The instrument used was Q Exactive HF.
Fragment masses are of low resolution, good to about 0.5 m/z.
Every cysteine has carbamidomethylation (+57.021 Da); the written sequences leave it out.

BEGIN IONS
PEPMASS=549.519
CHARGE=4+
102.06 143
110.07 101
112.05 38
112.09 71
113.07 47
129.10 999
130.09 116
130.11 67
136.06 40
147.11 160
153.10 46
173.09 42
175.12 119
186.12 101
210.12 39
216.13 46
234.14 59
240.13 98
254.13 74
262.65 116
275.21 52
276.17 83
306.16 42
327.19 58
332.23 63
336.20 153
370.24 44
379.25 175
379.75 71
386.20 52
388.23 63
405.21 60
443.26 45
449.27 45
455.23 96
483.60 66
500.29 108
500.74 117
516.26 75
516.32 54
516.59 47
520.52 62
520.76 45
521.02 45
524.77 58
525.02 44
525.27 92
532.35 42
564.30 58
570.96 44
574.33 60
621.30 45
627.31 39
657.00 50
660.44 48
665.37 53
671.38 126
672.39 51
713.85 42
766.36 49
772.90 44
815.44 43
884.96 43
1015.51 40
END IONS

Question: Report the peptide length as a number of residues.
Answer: 16 residues in total.

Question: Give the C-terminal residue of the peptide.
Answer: Lysine, i.e. K.

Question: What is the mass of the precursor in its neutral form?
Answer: 2194.047 Da, obtained as 4 × (m/z − 1.00728).

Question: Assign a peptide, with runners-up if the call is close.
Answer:
1) KVVKWNVEDT[+79.9663]FS[+79.9663]WLRK: confident

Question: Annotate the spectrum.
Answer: 129.10 is y1-H2O; 147.11 is y1; 210.12 is b2-H2O; 327.19 is b3; 336.20 is y5-H3PO4++; 455.23 is b4; 500.29 is y7-H3PO4++; 525.27 is prec-H3PO4++++; 671.38 is y9++ or y5-H3PO4; 713.85 is b11++

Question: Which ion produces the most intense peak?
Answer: The signal at m/z 129.10 corresponds to y1-H2O, namely the last residue (K), charge 1+ after loss of water.

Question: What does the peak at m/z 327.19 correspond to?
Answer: m/z 327.19 is due to b3, that is, the first 3 residues (KVV), charge 1+.

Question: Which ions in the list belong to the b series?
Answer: b3, b4 and b11.